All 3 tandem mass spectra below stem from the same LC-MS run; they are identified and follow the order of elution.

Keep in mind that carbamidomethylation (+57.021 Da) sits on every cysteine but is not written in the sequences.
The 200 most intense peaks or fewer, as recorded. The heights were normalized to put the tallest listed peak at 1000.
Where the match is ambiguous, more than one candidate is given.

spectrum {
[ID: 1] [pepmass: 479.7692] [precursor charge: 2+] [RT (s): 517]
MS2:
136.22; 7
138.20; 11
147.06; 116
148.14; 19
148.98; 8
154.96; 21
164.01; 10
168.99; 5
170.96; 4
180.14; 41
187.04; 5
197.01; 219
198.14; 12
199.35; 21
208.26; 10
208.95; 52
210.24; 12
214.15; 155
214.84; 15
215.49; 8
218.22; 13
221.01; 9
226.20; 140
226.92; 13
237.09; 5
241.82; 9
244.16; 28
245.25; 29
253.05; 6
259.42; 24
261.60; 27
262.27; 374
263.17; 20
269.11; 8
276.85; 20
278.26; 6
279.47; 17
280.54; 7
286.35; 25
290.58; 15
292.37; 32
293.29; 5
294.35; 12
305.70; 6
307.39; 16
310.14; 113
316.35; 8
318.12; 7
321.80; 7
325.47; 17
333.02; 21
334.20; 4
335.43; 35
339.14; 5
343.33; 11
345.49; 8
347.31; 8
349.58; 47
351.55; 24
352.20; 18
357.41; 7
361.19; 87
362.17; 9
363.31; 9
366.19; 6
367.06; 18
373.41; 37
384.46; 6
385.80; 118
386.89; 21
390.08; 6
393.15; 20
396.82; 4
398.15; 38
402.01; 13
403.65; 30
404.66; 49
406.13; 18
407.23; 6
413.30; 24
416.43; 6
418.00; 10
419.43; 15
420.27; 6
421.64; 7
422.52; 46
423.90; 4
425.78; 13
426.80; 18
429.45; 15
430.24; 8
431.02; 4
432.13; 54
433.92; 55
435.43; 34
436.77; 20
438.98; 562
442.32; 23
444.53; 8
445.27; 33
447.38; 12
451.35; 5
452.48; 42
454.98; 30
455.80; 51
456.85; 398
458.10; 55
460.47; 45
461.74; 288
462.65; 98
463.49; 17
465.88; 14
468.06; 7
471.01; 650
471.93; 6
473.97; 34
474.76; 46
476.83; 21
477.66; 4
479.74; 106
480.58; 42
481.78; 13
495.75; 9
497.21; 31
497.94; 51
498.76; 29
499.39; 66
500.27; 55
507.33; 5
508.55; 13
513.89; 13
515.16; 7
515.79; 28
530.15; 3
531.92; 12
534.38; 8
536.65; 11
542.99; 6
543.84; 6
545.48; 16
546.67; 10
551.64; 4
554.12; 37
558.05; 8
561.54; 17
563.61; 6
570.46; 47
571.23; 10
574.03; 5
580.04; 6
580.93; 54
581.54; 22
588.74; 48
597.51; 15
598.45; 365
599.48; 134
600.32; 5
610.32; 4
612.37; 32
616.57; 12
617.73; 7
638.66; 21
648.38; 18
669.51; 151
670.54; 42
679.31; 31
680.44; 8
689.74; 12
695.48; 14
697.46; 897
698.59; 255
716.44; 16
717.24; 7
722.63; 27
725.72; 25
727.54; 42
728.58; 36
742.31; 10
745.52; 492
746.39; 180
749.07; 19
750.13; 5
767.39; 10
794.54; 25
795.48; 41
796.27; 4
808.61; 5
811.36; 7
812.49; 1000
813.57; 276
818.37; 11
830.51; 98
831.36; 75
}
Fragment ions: y1 at 147.06, b2-NH3 at 197.01, b2 at 214.15, y2-H2O at 244.16, y2 at 262.27, y3 at 361.19, y3 iso1 at 362.17, y4 at 460.47, p-H2O^2 at 471.01, b5 at 499.39, b6 at 598.45, b6 iso1 at 599.48, a7 at 669.51, b7 at 697.46, b7 iso1 at 698.59, y7-H2O at 727.54, y7 at 745.52, y7 iso1 at 746.39, b8-H2O at 794.54, b8-NH3 at 795.48, b8 at 812.49, b8 iso1 at 813.57
ID: GRPSTVVDK
ID confidence: firm
Next best: -

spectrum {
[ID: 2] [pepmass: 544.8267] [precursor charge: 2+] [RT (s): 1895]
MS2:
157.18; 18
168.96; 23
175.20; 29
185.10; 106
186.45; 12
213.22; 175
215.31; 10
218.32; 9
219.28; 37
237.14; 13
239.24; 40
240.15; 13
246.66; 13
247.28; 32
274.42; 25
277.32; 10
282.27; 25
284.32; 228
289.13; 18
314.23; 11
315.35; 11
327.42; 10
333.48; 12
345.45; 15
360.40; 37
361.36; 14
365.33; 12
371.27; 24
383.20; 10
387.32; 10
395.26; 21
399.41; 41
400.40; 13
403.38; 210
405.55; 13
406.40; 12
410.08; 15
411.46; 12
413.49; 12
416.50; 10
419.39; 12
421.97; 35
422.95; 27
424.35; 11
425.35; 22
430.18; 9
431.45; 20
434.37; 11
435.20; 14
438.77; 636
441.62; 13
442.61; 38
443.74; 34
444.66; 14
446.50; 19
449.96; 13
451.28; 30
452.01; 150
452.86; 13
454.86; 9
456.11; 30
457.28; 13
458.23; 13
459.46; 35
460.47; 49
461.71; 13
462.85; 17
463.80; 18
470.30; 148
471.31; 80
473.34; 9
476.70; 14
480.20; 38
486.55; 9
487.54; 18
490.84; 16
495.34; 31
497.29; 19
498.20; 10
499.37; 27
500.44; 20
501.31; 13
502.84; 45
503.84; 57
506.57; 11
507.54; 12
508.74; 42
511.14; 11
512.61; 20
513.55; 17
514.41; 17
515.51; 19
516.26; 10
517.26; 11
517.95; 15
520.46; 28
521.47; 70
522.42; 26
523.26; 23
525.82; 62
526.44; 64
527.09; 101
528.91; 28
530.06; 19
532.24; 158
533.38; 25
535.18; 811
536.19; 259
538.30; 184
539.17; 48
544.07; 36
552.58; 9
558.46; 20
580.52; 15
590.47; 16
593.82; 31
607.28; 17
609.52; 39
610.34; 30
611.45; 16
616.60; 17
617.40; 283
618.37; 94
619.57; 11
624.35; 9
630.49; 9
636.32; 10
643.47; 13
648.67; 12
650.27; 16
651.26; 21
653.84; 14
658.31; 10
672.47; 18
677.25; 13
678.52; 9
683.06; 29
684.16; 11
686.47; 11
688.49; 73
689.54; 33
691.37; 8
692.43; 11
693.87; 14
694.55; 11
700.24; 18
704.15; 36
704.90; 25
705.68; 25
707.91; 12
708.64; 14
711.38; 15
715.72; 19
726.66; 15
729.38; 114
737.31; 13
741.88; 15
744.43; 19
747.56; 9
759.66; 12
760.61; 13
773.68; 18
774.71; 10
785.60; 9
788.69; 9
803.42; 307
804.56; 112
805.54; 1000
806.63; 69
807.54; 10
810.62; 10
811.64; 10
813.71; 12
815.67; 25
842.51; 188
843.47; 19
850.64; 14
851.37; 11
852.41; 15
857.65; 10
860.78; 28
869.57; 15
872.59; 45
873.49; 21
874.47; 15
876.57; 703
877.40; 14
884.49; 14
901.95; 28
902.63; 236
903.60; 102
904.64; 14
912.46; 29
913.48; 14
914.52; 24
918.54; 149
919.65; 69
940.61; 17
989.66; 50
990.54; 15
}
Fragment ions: y1 at 175.20, a2 at 185.10, b2 at 213.22, y2 at 274.42, b3 at 284.32, y7^2 at 403.38, y8^2 at 438.77, y5 at 609.52, y7 at 805.54, y7 iso1 at 806.63, b8 at 815.67, y8 at 876.57, y8 iso1 at 877.40, b9 at 914.52
ID: LVAPVYTAVR
ID confidence: firm
Next best: -

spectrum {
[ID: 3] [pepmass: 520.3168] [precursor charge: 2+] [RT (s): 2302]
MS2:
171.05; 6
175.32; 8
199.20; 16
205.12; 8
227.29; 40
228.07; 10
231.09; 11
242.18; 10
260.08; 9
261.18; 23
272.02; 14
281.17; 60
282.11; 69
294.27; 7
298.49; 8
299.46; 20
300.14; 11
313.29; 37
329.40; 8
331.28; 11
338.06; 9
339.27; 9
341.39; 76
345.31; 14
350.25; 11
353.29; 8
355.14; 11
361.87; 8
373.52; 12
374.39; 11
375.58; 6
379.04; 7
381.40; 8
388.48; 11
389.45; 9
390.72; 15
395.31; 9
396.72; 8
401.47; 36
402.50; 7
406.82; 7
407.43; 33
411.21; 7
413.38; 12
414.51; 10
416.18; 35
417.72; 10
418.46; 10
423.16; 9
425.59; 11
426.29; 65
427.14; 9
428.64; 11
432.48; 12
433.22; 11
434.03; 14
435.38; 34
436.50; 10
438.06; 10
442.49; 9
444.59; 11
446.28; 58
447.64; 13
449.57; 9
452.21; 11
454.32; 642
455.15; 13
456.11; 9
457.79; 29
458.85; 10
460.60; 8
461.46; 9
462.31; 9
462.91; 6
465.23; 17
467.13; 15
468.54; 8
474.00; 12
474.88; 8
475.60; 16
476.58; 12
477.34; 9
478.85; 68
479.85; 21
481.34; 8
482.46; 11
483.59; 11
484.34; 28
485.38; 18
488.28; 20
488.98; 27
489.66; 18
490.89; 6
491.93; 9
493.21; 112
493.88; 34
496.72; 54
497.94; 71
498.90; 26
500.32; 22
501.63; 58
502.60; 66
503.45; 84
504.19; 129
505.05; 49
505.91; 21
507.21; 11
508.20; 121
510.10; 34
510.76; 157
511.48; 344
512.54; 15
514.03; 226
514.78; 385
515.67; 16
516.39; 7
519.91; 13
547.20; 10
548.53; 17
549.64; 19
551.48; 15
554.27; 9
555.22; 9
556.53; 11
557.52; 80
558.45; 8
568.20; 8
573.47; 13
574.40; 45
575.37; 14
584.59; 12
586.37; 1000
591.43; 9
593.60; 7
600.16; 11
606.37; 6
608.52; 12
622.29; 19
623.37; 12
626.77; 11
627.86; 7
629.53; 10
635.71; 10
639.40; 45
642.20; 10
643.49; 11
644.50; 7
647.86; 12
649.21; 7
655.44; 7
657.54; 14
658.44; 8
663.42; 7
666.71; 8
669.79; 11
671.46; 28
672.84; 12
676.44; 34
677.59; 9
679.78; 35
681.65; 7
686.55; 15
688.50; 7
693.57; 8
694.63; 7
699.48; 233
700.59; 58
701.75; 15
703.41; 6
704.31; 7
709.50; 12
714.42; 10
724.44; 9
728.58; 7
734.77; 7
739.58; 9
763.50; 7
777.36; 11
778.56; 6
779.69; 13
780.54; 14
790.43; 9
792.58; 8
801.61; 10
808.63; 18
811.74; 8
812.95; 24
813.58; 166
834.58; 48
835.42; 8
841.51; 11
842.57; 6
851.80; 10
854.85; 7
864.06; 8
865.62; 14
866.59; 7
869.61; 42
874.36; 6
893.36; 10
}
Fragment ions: b5 at 454.32, b5 iso1 at 455.15, p-H2O^2 at 511.48, y6 at 586.37, y7 at 699.48, y7 iso1 at 700.59, y9 at 869.61
ID: GLGLIPGTVGR
ID confidence: firm
Next best: -

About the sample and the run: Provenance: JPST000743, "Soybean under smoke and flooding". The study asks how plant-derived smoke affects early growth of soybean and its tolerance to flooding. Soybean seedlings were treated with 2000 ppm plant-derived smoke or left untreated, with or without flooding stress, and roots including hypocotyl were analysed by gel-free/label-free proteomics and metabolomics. Recorded for this sample: organism: Glycine max. Enzyme used for proteolysis: trypsin. What were the spectra measured on? LTQ Orbitrap. MS2 resolution: low (0.5 m/z tolerance).